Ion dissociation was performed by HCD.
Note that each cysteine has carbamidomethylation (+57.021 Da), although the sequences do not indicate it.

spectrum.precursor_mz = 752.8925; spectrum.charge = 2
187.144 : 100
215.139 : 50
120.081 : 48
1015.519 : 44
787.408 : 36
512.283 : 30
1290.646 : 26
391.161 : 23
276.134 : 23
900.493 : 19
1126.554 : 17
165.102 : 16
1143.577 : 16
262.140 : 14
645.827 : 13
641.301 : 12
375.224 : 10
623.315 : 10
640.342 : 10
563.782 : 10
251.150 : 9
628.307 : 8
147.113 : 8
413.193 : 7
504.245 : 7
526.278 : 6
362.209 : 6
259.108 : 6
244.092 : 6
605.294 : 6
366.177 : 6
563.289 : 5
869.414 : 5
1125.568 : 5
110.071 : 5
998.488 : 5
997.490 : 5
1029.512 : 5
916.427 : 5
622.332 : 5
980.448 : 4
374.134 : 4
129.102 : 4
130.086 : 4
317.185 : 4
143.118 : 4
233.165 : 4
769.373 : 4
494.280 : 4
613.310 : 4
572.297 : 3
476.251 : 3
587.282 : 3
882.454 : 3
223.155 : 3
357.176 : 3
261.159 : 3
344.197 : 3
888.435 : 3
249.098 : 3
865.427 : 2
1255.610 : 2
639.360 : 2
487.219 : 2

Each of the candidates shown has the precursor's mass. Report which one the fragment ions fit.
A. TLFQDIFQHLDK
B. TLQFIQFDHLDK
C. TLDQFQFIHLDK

A
Matched b and y ions by option: 16 for A, 9 for B and 10 for C.

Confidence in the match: 99%
Identified fragments:
187.144,a2
215.139,b2
120.081,immonium F
1015.519,y8
787.408,y6
512.283,y4
1290.646,y10
391.161,internal-FQD
276.134,internal-FQ
900.493,y7
1126.554,y9-NH3
1143.577,y9
262.140,y2
645.827,y10^2
375.224,y3
623.315,y5-NH3
640.342,y5
563.782,y9-NH3^2
251.150,internal-HL
147.113,y1
413.193,internal-FQH
504.245,internal-LFQD
526.278,internal-IFQH
362.209,b3
244.092,internal-QD
605.294,b5
366.177,internal-HLD
563.289,y9-H2O^2
1125.568,y9-H2O
110.071,immonium H
998.488,y8-NH3
622.332,b10^2
129.102,y1-H2O
130.086,y1-NH3
233.165,internal-LF-CO
572.297,y9^2
587.282,b5-H2O
223.155,internal-HL-CO
357.176,internal-QDI
261.159,internal-LF
344.197,b3-H2O